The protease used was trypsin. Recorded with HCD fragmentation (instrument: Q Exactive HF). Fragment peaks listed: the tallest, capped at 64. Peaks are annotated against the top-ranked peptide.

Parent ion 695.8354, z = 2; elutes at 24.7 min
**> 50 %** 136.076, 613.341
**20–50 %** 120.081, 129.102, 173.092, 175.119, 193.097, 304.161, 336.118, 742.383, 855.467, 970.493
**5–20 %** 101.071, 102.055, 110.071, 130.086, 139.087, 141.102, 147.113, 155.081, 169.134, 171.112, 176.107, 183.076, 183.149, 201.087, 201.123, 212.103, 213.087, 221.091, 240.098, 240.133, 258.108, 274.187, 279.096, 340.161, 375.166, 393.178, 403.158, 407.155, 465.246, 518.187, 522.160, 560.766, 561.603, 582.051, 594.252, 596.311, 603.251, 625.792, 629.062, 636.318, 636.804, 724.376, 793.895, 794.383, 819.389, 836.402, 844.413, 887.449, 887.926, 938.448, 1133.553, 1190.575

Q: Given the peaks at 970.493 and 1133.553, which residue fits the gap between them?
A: The difference is 163.060, which corresponds to tyrosine (Y), residue mass 163.063.

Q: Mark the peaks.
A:
* 175.119 = y1 +R
* 274.187 = y2 +V
* 613.341 = y5 +PNQ
* 742.383 = y6 +E
* 855.467 = y7 +I
* 970.493 = y8 +D
* 1133.553 = y9 +Y
* 1190.575 = y10 +G
* 201.087 = b2 +EA
* 258.108 = b3 +G
* 596.311 = y5-NH3
* 724.376 = y6-H2O
* 183.076 = b2-H2O
* 240.098 = b3-H2O
* 403.158 = b4-H2O
* 518.187 = b5-H2O
* 102.055 = a1
* 173.092 = a2
* 193.097 = internal GY-CO
* 212.103 = internal PN
* 221.091 = internal GY
* 279.096 = internal YD
* 336.118 = internal GYD
* 340.161 = internal PNQ
* 407.155 = internal AGYD
* 101.071 = Q immonium
* 136.076 = Y immonium

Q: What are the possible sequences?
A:
1) EAGYDIEPNQVR, probability 99%

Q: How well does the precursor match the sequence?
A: With a calculated m/z of 695.8335, the error comes to +2.7 ppm.